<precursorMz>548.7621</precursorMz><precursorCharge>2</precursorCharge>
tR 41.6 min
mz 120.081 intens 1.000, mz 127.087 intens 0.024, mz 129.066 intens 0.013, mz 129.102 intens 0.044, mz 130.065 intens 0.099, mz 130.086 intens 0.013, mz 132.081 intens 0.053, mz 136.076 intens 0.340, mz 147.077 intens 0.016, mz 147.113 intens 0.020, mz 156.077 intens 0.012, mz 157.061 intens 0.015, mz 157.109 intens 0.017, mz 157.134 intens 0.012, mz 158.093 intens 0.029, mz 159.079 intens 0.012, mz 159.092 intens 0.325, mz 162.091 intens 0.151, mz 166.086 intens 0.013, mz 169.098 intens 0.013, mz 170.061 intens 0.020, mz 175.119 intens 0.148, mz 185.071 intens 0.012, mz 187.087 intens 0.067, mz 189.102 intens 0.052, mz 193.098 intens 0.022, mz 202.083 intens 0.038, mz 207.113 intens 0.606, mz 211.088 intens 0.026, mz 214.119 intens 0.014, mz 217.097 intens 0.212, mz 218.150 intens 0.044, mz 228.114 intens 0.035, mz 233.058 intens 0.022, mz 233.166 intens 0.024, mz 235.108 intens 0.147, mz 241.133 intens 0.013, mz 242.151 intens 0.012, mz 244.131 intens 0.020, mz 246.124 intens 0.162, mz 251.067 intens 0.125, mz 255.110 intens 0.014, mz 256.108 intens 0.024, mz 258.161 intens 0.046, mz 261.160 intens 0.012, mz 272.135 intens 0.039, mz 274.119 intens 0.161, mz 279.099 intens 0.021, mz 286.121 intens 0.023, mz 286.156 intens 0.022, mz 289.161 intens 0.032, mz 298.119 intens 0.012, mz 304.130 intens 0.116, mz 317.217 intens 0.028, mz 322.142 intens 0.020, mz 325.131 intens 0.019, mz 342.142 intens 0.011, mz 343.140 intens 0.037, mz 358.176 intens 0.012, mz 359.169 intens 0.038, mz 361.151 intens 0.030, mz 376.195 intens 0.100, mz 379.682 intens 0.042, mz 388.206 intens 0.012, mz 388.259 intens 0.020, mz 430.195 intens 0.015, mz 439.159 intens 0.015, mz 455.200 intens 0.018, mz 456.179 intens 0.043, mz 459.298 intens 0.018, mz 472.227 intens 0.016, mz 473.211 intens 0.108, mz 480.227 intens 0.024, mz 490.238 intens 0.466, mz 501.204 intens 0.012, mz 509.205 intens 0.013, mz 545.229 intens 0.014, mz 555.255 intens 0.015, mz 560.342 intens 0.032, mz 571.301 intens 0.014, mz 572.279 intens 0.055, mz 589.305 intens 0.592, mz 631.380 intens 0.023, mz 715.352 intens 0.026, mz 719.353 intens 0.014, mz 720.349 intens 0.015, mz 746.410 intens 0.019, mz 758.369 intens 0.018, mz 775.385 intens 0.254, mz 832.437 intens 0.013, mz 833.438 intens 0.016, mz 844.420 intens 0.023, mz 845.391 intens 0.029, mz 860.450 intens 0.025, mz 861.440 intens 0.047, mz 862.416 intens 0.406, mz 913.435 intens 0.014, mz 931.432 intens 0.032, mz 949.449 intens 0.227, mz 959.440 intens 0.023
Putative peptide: FSSWVNSNR
Estimated probability: 99%
Formula: C48H69N15O15 | Theoretical neutral mass: 1095.5098 Da | Share of listed intensity explained: 73% | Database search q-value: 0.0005 | Protein match: Peptidase M14 (GCM10007049_30130, A0A918Q5L1) | Neutral mass: 1095.510 Da
Peak labels:
mz,ion
120.081,immonium F
157.109,y1-H2O
158.093,y1-NH3
159.092,immonium W
175.119,y1
202.083,int. NS
207.113,a2
214.119,int. VN
217.097,b2-H2O
235.108,b2
246.124,int. SW-CO
256.108,int. SW-H2O
258.161,int. WV-CO
272.135,y2-NH3
274.119,int. SW
286.156,int. WV
289.161,y2
304.130,b3-H2O
322.142,b3
343.140,int. SSW-H2O
359.169,y3-NH3
361.151,int. SSW
376.195,y3
379.682,y6-NH3^2
472.227,y4-H2O
473.211,y4-NH3
490.238,y4
571.301,y5-H2O
572.279,y5-NH3
589.305,y5
775.385,y6
845.391,y7-NH3
862.416,y7
931.432,y8-H2O
949.449,y8

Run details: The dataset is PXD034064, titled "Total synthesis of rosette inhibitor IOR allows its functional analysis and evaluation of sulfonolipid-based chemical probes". Digestion protease: trypsin.